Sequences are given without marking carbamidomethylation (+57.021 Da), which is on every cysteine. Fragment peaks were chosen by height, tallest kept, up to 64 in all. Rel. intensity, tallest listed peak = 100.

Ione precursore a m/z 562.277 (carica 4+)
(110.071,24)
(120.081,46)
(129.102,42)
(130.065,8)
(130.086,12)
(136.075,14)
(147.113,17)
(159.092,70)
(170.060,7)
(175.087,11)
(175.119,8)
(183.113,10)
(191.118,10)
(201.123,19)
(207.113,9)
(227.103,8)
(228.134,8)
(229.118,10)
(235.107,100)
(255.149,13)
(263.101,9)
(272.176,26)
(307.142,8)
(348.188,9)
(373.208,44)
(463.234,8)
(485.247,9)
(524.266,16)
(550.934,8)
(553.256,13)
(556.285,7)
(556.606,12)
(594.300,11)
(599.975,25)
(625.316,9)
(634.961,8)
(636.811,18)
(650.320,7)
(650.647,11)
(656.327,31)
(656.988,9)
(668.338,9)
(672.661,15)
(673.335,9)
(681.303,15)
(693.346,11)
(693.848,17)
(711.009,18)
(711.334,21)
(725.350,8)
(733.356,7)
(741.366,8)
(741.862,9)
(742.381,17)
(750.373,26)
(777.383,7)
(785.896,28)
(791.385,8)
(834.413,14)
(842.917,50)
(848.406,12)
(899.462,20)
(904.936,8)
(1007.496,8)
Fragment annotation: y(1) 147.113, y(4) 348.188, y(5) 485.247, y(7) 742.381, y(9) 1007.496, y(11)(2+) 636.811, y(12)(2+) 693.346, y(13)(2+) 750.373, y(14)(2+) 785.896, y(14)(3+) 524.266, y(15)(2+) 842.917, y(16)(2+) 899.462, y(16)(3+) 599.975, b(2) 263.101, y(1)-H2O 129.102, y(1)-NH3 130.086, y(7)-NH3 725.350, y(13)-H2O(2+) 741.366, y(13)-NH3(2+) 741.862, y(14)-NH3(2+) 777.383, y(15)-NH3(2+) 834.413, a(2) 235.107, int. LN 228.134, immonium H 110.071, immonium F 120.081, immonium W 159.092, y(12)(2+) 13C 693.848
Best candidate: DFWLNANLHQHQKEHSGGK
Conf.: almost certain, 99%
PTMs: none; Calculated monoisotopic mass: 2245.0777 Da; Backbone bonds with an ion: 12 of 18

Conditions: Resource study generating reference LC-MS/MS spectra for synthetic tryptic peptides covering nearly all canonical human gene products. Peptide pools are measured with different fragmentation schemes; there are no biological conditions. Sample details: run type: standard. Fragmentation mode: HCD. Material: synthetic peptides.